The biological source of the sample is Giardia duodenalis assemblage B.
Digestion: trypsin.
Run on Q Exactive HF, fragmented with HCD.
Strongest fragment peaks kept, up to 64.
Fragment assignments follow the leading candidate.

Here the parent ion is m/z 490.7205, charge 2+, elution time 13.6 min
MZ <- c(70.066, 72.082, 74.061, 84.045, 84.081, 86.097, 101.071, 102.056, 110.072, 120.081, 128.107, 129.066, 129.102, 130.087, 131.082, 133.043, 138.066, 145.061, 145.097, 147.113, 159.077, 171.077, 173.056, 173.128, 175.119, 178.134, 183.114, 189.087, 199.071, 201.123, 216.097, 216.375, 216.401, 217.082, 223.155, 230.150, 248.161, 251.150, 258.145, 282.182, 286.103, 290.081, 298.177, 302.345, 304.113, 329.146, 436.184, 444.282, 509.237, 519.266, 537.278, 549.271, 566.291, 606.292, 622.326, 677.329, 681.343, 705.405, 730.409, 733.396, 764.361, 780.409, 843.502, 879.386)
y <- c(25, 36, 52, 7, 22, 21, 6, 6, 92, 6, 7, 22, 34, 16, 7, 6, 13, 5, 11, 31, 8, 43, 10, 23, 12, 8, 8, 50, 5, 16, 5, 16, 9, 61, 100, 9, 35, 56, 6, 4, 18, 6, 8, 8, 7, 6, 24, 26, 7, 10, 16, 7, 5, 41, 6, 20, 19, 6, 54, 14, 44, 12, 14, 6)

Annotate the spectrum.
147.11 is y1, 436.18 is y3, 549.27 is y4, 606.29 is y5, 677.33 is y6, 764.36 is y7, 879.39 is y8, 217.08 is b2, 304.11 is b3, 129.10 is y1-18, 130.09 is y1-17, 258.15 is y2-18, 199.07 is b2-18, 286.10 is b3-18, 74.06 is a1, 189.09 is a2, 216.10 is int. SAG, 84.05 is imm E-18, 84.08 is imm K-17, 86.10 is imm L/I, 102.06 is imm E, 133.04 is imm C(cam)

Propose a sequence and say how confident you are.
TDSAGLC(cam)EK (prob. 99%)
Probably co-isolated: HIGQTPVTK/2 at m/z 490.78, with 248.16 is y2, 251.15 is b2, 444.28 is y4, 537.28 is b5, 730.41 is y7, 733.40 is b7